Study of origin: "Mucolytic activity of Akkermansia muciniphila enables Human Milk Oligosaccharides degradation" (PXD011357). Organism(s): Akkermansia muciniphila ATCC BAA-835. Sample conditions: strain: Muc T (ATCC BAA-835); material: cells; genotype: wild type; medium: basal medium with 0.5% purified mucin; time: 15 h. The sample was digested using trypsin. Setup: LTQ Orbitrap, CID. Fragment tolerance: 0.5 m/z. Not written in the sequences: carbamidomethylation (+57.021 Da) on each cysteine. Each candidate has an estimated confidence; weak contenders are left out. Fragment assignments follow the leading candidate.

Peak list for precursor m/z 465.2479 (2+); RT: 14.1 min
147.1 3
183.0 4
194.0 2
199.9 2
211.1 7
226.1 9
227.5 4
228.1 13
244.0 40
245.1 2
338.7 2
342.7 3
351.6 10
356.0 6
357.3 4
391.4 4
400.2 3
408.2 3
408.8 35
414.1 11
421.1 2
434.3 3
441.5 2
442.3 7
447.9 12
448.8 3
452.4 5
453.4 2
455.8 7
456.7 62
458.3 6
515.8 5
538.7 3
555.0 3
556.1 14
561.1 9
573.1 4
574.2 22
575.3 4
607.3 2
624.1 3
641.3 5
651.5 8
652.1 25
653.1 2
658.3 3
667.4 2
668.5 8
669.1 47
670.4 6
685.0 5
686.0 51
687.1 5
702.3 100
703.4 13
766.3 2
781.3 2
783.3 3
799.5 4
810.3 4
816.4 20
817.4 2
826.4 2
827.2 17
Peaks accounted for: [(147.1, "y1"), (244.0, "y2"), (357.3, "y3"), (414.1, "y4"), (574.2, "y5"), (702.3, "y6"), (351.6, "y6^2"), (816.4, "y7"), (408.8, "y7^2"), (228.1, "b2"), (573.1, "b5"), (686.0, "b6"), (783.3, "b7"), (226.1, "y2-H2O"), (211.1, "b2-NH3"), (556.1, "b5-NH3"), (669.1, "b6-NH3"), (766.3, "b7-NH3"), (575.3, "y5 iso1"), (687.1, "b6 iso1"), (703.4, "y6 iso1"), (817.4, "y7 iso1")]
Rank 1: LNQCGLPK [confident, 99%]
Modified residues: only the fixed ones | Formula: C39H68N12O12S | Calculated monoisotopic mass: 928.4800 Da | Error: +1.3 ppm | Matched intensity: 61% | Residues whose order the peaks leave open: none